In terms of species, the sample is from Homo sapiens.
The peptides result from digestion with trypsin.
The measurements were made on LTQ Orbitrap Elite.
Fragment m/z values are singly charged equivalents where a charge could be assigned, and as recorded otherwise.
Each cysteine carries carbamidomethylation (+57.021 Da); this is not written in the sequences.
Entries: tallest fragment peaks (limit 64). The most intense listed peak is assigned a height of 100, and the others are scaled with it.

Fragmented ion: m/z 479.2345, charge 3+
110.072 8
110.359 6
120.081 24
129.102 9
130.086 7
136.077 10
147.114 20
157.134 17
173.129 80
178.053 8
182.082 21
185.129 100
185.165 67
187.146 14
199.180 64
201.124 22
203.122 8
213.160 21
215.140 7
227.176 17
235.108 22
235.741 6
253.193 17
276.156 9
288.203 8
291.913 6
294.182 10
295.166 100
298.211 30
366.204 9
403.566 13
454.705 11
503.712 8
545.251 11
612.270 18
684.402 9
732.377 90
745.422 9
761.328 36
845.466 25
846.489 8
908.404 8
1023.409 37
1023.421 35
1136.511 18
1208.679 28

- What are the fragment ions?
  - imm H, 110.072
- imm F, 120.081
- y1-H2O, 129.102
- y1-NH3, 130.086
- y1, 147.114
- a2, 185.165
- b2, 213.160
- y7(2+), 454.705
- y4, 545.251
- y10(2+), 612.270
- y6, 761.328
- y7, 908.404
- y8, 1023.421
- y9, 1136.511

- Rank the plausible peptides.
  #1 VLSLN[Deamidated]FSECHTK, probability 99%

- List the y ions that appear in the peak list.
  y1, y4, y6, y7, y8, y9 and y10.